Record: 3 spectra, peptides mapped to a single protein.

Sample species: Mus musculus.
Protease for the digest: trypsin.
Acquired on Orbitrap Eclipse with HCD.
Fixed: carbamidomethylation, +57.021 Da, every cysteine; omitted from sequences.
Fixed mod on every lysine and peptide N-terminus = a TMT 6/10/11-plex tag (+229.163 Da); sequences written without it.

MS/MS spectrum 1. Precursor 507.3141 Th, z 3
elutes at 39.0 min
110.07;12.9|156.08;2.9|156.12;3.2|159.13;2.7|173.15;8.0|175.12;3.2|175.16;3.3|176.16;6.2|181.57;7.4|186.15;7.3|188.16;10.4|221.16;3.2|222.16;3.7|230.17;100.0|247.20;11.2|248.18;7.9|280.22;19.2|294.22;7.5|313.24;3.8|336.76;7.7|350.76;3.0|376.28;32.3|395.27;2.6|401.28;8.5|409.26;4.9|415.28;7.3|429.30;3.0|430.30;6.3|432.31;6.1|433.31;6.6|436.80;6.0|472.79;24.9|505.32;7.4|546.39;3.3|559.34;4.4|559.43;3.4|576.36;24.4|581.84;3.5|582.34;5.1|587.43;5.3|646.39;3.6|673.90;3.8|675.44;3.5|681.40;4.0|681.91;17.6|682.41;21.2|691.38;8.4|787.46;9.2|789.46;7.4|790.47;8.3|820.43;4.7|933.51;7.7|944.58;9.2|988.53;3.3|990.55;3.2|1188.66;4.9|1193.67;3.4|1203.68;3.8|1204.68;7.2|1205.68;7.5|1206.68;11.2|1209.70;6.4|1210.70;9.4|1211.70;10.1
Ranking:
- KLEDAEK | high
Interpreted peaks: cleaved tag = 230.17 | b1^2 = 294.22 | b2^2 = 350.76 | y1 = 376.28 | b3^2 = 415.28 | b4^2 = 472.79 | y2 = 505.32 | a1 = 559.43 | y3 = 576.36 | b1 = 587.43 | y4 = 691.38 | y5 = 820.43 | y6 = 933.51 | b4 = 944.58

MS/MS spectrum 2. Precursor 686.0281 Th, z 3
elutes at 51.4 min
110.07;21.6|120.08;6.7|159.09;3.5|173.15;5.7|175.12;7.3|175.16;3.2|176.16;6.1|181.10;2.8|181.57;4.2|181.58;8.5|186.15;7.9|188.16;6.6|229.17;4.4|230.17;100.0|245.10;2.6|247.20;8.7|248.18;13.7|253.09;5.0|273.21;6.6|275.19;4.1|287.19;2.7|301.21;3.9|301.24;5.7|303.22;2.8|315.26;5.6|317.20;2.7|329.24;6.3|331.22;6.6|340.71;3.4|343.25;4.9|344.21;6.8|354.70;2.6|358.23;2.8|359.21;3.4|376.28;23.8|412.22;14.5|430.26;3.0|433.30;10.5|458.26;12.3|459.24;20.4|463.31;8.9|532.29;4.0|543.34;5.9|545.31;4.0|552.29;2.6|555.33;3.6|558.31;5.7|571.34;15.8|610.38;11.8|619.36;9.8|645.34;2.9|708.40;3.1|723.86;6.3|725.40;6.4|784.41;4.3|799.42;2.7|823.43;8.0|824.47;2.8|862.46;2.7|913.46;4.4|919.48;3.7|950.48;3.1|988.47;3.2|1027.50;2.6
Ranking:
- NDVSRENSTVDFSK | high
Interpreted peaks: imm. F = 120.08 | cleaved tag = 230.17 | b1 = 344.21 | y1 = 376.28 | b2 = 459.24 | y2 = 463.31 | b3 = 558.31 | y3 = 610.38 | b4 = 645.34 | b11^2 = 723.86 | y4 = 725.40 | b5-NH3 = 784.41 | y12^2 = 799.42 | y5 = 824.47 | b6-NH3 = 913.46 | b7-NH3 = 1027.50
Probably co-isolated: NNLHDPM(+15.99)AGGWGEGK, charge 3, m/z 686.35; its peaks: y2 = 433.30 | b2 = 458.26 | b3 = 571.34 | y4 = 619.36 | b4 = 708.40 | b5 = 823.43 | y6 = 862.46 | y7 = 919.48

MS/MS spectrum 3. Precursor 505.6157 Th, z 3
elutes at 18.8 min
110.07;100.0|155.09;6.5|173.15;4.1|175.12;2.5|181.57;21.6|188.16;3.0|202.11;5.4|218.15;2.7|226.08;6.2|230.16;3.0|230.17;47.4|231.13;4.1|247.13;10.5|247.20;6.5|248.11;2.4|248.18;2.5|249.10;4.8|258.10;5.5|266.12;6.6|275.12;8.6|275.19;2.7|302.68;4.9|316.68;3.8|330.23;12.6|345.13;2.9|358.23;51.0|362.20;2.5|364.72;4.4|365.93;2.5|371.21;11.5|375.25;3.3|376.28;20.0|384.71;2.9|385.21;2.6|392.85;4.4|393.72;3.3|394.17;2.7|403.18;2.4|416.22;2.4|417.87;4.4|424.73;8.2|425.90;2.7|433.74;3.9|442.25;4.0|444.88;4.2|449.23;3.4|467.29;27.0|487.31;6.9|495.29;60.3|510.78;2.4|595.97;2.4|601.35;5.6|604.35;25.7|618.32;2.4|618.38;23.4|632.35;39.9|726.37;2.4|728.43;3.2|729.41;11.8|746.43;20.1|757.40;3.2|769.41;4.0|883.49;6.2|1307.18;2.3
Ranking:
- QHHHQNQK | high
Interpreted peaks: imm. H = 110.07 | cleaved tag = 230.17 | internal HH-CO = 247.13 | internal HQ = 266.12 | internal HH = 275.12 | b3^2 = 316.68 | a1 = 330.23 | b1 = 358.23 | y1 = 376.28 | b4^2 = 385.21 | internal HHQ = 403.18 | y5-NH3^2 = 433.74 | y5^2 = 442.25 | b5^2 = 449.23 | a2 = 467.29 | y2-NH3 = 487.31 | b2 = 495.29 | y6^2 = 510.78 | y3-NH3 = 601.35 | a3 = 604.35 | y3 = 618.38 | b3 = 632.35 | y4-H2O = 728.43 | y4-NH3 = 729.41 | y4 = 746.43 | b4 = 769.41 | y5 = 883.49

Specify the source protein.
Sodium-driven chloride bicarbonate exchanger (Slc4a10, Q5DTL9).

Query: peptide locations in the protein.
QHHHQNQK (220-227), NDVSRENSTVDFSK (273-286), KLEDAEK (1046-1052).

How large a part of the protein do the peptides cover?
In residues: 29 of 1118, or 3%.